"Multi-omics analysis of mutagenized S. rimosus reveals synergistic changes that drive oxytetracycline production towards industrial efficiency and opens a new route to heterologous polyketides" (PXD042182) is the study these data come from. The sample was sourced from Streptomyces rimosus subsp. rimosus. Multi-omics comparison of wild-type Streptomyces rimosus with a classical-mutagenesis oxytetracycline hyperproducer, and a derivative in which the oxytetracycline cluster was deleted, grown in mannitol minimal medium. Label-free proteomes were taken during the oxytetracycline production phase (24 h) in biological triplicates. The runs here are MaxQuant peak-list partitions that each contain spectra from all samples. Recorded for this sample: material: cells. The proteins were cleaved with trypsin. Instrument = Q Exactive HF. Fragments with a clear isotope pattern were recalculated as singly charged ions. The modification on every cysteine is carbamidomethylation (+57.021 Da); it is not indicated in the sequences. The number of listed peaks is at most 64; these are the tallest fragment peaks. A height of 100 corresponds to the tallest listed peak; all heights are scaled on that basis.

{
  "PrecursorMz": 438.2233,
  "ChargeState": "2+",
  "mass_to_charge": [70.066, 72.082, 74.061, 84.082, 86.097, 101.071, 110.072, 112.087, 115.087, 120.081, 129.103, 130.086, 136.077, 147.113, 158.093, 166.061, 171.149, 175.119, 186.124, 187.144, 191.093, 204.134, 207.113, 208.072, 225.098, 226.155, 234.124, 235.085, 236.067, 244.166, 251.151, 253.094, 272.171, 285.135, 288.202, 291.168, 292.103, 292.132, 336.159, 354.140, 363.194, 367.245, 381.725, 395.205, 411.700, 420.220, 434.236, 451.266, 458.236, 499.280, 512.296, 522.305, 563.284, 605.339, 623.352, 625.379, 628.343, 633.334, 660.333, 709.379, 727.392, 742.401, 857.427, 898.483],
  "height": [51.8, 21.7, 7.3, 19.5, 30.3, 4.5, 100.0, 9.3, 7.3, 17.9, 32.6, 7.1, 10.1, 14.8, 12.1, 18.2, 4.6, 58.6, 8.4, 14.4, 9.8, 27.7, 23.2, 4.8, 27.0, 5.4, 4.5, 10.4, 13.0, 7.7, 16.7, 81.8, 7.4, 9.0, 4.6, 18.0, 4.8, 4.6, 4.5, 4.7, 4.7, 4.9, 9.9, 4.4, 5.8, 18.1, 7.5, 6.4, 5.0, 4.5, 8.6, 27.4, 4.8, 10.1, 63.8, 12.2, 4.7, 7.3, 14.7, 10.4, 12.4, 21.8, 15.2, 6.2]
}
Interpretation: DHTAYLR (very high, 99%)
Modifications: none
Theoretical neutral mass: 874.4297 Da
Matched intensity: 48%
Bonds covered: 5 of 6
Source protein: SPFH domain / Band 7 family protein (SRIMR7_26010, A0ABY3Z5P4)
Taxon: Streptomyces rimosus
Neutral mass: 874.432 Da
Ion assignments:
mz,ion
175.119,y1
288.202,y2
451.266,y3
522.305,y4
623.352,y5
253.094,b2
354.140,b3
158.093,y1-17
434.236,y3-17
605.339,y5-18
742.401,y6-18
235.085,b2-18
225.098,a2
74.061,immonium T
86.097,immonium L/I
110.072,immonium H
112.087,immonium R-17
136.077,immonium Y